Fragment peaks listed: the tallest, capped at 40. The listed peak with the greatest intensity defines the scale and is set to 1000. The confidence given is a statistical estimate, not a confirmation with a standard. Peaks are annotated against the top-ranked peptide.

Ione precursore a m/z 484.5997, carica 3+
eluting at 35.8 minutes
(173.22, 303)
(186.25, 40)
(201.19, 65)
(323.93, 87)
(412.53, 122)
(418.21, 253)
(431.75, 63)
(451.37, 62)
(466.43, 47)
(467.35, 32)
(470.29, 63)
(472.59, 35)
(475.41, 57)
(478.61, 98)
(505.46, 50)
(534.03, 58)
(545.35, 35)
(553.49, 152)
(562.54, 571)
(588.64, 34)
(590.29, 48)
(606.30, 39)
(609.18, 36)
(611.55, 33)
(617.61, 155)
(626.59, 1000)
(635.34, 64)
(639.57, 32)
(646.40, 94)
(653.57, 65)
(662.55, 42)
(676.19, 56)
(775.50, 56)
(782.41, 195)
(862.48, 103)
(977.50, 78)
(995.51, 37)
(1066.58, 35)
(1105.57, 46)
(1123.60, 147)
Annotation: 545.35 y4 | 646.40 y5 +T | 323.93 y5^2+ | 775.50 y6 +E | 862.48 y7 +S | 431.75 y7^2+ | 505.46 y8^2+ +F | 1066.58 y9 +G | 534.03 y9^2+ | 1123.60 y10 +G | 562.54 y10^2+ | 626.59 y11^2+ +K | 418.21 y11^3+ | 676.19 y12^2+ +V | 201.19 b2 +TV | 590.29 b6 | 653.57 b12^2+ | 1105.57 y10-H2O | 553.49 y10-H2O^2+ | 617.61 y11-H2O^2+ | 173.22 a2 | 478.61 precursor-H2O^3+
Candidate sequences:
- TVKGGFSETRIEK, probability 0.99
PTMs: none | Theoretical neutral mass: 1450.7780 Da | Cleavages seen: 10 of 12 | Residues whose order the peaks leave open: R10-E12

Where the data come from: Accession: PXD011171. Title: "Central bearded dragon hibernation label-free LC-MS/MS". organism=Pogona vitticeps. Proteins were digested with trypsin. Spectra from Orbitrap Fusion Lumos. The fragment scans are low resolution (about ±0.5 m/z).